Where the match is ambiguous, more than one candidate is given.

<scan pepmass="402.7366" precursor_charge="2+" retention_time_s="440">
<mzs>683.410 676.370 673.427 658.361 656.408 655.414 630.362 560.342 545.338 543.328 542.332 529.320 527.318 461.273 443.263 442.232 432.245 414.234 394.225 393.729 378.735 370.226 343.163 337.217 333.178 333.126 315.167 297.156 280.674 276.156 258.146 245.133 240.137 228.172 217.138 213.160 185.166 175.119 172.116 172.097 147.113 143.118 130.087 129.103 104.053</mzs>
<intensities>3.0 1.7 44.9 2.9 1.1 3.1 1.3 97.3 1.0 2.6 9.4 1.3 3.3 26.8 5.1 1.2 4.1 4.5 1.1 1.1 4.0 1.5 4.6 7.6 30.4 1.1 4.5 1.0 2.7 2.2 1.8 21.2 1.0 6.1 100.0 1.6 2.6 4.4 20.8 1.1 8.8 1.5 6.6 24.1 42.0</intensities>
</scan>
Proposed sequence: MIVKGEK (very strong)
PTMs: none
Elemental formula: C35H65N9O10S
Mass error: +1.4 ppm
Matched intensity: 89%
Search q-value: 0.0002
Neutral mass: 803.459 Da
Explained peaks: {"imm M": 104.053, "y1-H2O": 129.103, "y1-NH3": 130.087, "y1": 147.113, "internal IV-CO": 185.166, "internal IV": 213.160, "a2": 217.138, "internal VK": 228.172, "b2": 245.133, "y2-H2O": 258.146, "y2": 276.156, "y5++": 280.674, "y3-H2O": 315.167, "y3": 333.178, "y6++": 337.217, "prec-H2O++": 393.729, "prec-NH3++": 394.225, "internal VKGE": 414.234, "y4-H2O": 443.263, "y4": 461.273, "b5": 529.320, "y5-H2O": 542.332, "y5": 560.342, "a6": 630.362, "y6-H2O": 655.414, "b6": 658.361, "y6": 673.427}

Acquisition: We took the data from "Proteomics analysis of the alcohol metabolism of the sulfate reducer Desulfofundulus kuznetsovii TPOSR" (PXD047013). organism=Desulfofundulus sp. TPOSR. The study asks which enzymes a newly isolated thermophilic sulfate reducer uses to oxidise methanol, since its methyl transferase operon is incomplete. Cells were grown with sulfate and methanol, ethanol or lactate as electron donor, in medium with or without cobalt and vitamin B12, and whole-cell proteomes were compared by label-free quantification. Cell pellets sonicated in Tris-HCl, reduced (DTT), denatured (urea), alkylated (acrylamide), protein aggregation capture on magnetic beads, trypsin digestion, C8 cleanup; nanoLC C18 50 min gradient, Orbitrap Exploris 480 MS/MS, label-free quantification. Sample conditions: strain: TPOSR (DSM 110707); genome: GCF_011393055.1; material: cells; treatment: lactate (20 mM) as electron donor; time: mid-exponential phase. Proteins were subjected to digestion with trypsin. The instrument in this experiment was Orbitrap Exploris 480; ions were fragmented by HCD.